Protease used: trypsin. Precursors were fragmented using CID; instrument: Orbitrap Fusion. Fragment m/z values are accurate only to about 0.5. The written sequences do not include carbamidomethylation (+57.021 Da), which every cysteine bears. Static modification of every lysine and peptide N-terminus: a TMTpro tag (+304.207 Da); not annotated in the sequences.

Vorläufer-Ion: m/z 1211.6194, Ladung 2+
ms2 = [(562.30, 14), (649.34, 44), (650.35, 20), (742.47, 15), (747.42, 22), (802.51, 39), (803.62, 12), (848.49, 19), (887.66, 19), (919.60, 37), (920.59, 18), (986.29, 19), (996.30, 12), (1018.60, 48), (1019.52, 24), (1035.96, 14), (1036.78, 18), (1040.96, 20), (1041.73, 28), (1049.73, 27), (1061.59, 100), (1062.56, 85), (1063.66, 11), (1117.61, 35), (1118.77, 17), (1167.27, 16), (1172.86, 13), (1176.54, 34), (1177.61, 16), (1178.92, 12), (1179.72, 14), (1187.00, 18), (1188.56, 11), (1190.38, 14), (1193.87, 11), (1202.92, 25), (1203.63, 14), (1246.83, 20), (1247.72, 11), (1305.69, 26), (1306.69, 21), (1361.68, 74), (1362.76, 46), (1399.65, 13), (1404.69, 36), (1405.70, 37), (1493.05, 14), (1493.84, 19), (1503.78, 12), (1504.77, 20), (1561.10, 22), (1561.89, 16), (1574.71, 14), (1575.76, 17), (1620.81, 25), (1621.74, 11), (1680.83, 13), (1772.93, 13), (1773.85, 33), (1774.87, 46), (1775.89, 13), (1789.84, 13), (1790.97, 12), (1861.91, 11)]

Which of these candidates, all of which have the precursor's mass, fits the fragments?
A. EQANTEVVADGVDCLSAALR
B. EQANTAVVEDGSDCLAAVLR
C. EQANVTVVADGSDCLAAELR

Option B. The number of matched b and y ions is 10 for A, 17 for B and 3 for C.

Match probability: 0.99
Fragment ions: {"y_7": 802.51, "y_10": 1061.59, "y_11": 1176.54, "y_12": 1305.69, "y_13": 1404.69, "y_14": 1503.78, "y_15": 1574.71, "y_17": 1789.84, "b_2": 562.30, "b_4": 747.42, "b_5": 848.49, "b_6": 919.60, "b_7": 1018.60, "b_8": 1117.61, "b_9": 1246.83, "b_10": 1361.68, "b_13": 1620.81, "y_17-17": 1772.93, "precursor-18^2": 1202.92, "y_7 isotope": 803.62, "b_6 isotope": 920.59, "b_7 isotope": 1019.52, "y_10 isotope": 1062.56, "b_8 isotope": 1118.77, "y_11 isotope": 1177.61, "b_9 isotope": 1247.72, "y_12 isotope": 1306.69, "b_10 isotope": 1362.76, "y_13 isotope": 1405.70, "y_15 isotope": 1575.76, "b_13 isotope": 1621.74, "y_17 isotope": 1790.97}